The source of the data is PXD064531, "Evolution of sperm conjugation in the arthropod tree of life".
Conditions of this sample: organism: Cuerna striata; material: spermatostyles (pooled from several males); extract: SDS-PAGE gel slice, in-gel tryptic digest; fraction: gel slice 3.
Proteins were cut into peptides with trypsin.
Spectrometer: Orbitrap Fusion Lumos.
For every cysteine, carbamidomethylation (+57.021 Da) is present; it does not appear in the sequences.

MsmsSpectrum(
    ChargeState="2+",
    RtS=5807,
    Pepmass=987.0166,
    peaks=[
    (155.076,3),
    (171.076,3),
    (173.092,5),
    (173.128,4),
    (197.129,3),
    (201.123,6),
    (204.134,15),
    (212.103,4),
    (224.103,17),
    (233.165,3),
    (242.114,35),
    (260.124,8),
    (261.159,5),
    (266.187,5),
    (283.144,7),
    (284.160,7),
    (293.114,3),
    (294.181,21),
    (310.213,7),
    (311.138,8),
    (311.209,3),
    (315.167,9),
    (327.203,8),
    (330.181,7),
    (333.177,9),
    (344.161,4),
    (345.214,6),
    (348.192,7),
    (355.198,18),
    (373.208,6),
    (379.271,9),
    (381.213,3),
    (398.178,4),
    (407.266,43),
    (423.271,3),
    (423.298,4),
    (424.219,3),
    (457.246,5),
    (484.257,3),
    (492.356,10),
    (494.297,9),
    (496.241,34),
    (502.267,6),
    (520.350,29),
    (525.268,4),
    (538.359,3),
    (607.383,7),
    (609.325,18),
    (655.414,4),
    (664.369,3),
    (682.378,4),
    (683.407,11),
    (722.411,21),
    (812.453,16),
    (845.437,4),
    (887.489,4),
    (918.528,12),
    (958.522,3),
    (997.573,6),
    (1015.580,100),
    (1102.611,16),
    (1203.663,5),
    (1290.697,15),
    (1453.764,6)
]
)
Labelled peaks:
y2	204.134
y3	333.177
y4	496.241
y5	609.325
y6	722.411
y8	918.528
y9	1015.580
y10	1102.611
y11	1203.663
y12	1290.697
y13	1453.764
b2	173.092
b3	260.124
b4	373.208
y3-H2O	315.167
y9-H2O	997.573
b3-H2O	242.114
b4-H2O	355.198
b5-H2O	502.267
a4	345.214
int. SL-CO	173.128
int. PV	197.129
int. SL	201.123
int. LF-CO	233.165
int. LF	261.159
int. FY-CO	283.144
int. YE	293.114
int. PPV	294.181
int. PVL	310.213
int. FY	311.138
int. SLF-H2O	330.181
int. SLF	348.192
int. SPPV	381.213
int. PPVL	407.266
int. PVLI	423.298
int. PPVLI	520.350
Matches:
1. ATSLFYSTSPPVLIYEGK - 0.99
Modified residues: none
Monoisotopic mass: 1972.0193 Da
Precursor mass error: -0.4 ppm
Explained intensity: 76%
Cleavages seen: 14 of 17
Protein: Uncharacterized protein (g.34294, A0A1B6G1B0)
Order not fixed by the main ion series: A1-T2, P11-V12, G17-K18